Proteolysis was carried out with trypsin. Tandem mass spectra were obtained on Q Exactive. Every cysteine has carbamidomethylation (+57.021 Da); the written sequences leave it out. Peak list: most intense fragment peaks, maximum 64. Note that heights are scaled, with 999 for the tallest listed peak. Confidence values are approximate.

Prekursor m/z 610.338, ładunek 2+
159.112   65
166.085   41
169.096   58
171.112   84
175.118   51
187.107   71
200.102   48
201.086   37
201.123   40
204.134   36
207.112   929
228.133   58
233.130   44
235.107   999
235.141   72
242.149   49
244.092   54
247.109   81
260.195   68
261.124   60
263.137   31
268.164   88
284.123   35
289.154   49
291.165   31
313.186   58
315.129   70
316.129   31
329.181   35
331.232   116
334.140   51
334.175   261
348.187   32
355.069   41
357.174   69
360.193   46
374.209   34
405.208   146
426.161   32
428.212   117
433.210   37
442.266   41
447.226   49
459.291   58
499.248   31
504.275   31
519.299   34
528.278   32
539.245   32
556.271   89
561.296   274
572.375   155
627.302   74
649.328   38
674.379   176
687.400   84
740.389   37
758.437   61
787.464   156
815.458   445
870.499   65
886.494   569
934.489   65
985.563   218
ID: AYVAGADLQALK (prob. 99%)
Mods: none; Chemical formula: C55H90N14O17; Theoretical neutral mass: 1218.6608 Da; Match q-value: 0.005; Cleavage: one end was not made by the enzyme; Order not shown by the fragments: A1-Y2, L11-K12
Peak identities: y2 +LK 260.20 | y3 +A 331.23 | y4 +Q 459.29 | y5 +L 572.38 | y6 +D 687.40 | y7 +A 758.44 | y8 +G 815.46 | y9 +A 886.49 | y10 +V 985.56 | b2 +AY 235.11 | b3 +V 334.18 | b4 +A 405.21 | y4-NH3 442.27 | a2 207.11 | internal-VA 171.11 | internal-QA 200.10 | internal-VAG 228.13 | internal-YV-CO 235.14 | internal-LQ 242.15 | internal-GAD 244.09 | internal-YV 263.14 | internal-LQA 313.19 | internal-AGAD 315.13 | internal-DLQ 357.17 | internal-ADLQ 428.21